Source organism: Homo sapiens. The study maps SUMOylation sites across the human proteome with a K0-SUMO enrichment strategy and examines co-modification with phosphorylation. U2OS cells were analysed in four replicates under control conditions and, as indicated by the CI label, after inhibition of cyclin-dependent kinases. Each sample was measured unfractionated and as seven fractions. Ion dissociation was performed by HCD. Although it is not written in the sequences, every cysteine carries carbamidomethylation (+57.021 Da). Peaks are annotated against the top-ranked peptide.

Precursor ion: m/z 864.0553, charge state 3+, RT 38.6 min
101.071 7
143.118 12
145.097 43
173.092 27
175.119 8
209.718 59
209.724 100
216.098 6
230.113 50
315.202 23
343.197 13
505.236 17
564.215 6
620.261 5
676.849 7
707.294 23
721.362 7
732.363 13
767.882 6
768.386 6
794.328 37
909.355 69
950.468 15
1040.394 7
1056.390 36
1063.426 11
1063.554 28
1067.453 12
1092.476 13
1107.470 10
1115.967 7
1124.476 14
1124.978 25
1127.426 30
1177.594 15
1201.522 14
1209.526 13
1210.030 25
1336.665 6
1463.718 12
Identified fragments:
- y1 +R, 175.12
- y4 +NSE, 505.24
- y5 +D, 620.26
- y6 +S, 707.29
- y7 +S, 794.33
- y8 +D, 909.36
- y9 +M[+15.9949], 1056.39
- y10 +A, 1127.43
- y10²⁺, 564.22
- y20²⁺, 1067.45
- y21²⁺ +N, 1124.48
- y23²⁺ +GI, 1209.53
- b2 +TA, 173.09
- b3 +G, 230.11
- b4 +I, 343.20
- b10, 950.47
- b11 +I, 1063.55
- b12 +N, 1177.59
- b15 +TGQ, 1463.72
- b15²⁺, 732.36
- b16²⁺ +A, 767.88
- y10-CH4SO, 1063.43
- y21-CH4SO²⁺, 1092.48
- y21-NH3²⁺, 1115.97
- a2, 145.10
- a4, 315.20
- int NT, 216.10
- Imm-Q, 101.07
- b16²⁺+i, 768.39
- y21²⁺+i, 1124.98
- y23²⁺+i, 1210.03
Best candidate: TAGINADGHLINTGQAM[+15.9949]DSSDNSER
Posterior probability: 99%
PTMs: oxidation on M17
Chemical formula: C101H164N34O44S
Theoretical neutral mass: 2589.1361 Da
Precursor error: +3.1 ppm
Explained intensity: 74%
Neutral mass: 2589.144 Da
Residues whose order the peaks leave open: T1-A2, A6-L10, T13-Q15, N22-E24